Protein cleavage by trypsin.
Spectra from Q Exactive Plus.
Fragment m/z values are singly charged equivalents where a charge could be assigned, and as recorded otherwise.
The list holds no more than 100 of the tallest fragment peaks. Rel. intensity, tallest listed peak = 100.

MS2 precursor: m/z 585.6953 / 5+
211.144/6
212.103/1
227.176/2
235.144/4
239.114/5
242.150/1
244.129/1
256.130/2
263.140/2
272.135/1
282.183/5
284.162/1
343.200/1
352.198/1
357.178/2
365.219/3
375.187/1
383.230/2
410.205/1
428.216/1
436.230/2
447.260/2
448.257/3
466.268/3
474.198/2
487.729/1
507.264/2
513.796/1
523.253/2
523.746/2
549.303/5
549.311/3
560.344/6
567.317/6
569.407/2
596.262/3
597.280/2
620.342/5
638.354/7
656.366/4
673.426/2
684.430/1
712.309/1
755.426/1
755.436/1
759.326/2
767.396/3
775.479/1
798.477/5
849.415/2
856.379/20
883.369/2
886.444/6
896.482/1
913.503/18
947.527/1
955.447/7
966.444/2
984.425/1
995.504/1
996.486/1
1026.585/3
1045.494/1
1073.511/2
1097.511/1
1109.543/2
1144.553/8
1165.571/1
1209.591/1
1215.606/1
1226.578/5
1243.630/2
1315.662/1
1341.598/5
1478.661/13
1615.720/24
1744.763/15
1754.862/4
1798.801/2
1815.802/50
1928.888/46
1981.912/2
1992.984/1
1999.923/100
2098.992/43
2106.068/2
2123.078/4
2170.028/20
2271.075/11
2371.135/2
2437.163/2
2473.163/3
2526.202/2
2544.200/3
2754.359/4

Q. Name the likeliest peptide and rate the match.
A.
  GIPIATTTAVALAEHHDRDVPYC(+57.02)FNR (prob. 99%)

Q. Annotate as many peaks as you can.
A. 211.144 is int(IP), 242.150 is int(AVA), 272.135 is y2-NH3, 282.183 is int(PIA), 343.200 is int(TAVA), 375.187 is int(ATTT), 383.230 is int(PIAT), 436.230 is y3, 596.262 is y4, 755.426 is b8, 759.326 is y5, 856.379 is y6, 886.444 is y23³⁺, 955.447 is y7, 1226.578 is y9, 1341.598 is y10, 1478.661 is y11, 1615.720 is y12, 1744.763 is y13, 1815.802 is y14, 1928.888 is y15, 1981.912 is y16-H2O, 1999.923 is y16, 2098.992 is y17, 2170.028 is y18, 2271.075 is y19, 2473.163 is y21, 2526.202 is y22-H2O, 2544.200 is y22, 2754.359 is y24